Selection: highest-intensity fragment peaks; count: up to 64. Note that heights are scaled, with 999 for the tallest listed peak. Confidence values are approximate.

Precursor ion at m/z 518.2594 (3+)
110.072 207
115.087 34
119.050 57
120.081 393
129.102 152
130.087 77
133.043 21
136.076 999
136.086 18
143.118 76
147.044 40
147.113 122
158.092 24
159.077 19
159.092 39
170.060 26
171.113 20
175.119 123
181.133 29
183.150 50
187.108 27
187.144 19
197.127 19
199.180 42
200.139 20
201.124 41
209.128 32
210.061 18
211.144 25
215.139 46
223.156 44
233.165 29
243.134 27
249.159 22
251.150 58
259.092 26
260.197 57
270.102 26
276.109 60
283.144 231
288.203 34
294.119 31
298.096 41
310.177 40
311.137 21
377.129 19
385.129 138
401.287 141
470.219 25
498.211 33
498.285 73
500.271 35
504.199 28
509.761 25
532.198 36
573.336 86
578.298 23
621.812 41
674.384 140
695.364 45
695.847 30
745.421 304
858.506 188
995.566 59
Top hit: YFSC[Carbamidomethyl]HLATGDLLR (confident)
Modifications: carbamidomethylation on C4
Elemental formula: C69H105N19O20S
Theoretical neutral mass: 1551.7504 Da
Precursor mass error: +3.8 ppm
Share of listed intensity explained: 70%
Bond coverage: 10 of 12
Order not shown by the fragments: Y1-F2, G9-D10
Fragment ions: {"y1": 175.119, "y2": 288.203, "y3": 401.287, "y5": 573.336, "y6": 674.384, "y7": 745.421, "y8": 858.506, "y9": 995.566, "y9(2+)": 498.285, "y10(2+)": 578.298, "y11(2+)": 621.812, "b2": 311.137, "y1-17": 158.092, "a2": 283.144, "int. TG": 159.077, "int. HL-28": 223.156, "int. HL": 251.150, "int. C[Carbamidomethyl]H-28": 270.102, "int. C[Carbamidomethyl]H": 298.096, "int. SC[Carbamidomethyl]H": 385.129, "int. SC[Carbamidomethyl]HL": 498.211, "int. FSC[Carbamidomethyl]H": 532.198, "H immonium": 110.072, "F immonium": 120.081, "C(cam) immonium": 133.043, "Y immonium": 136.076}

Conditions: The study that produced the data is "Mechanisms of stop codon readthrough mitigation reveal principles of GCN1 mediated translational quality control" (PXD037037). Species in the dataset: Caenorhabditis elegans and Homo sapiens. The digest was prepared with trypsin. Fragmentation: HCD; instrument: Q Exactive HF.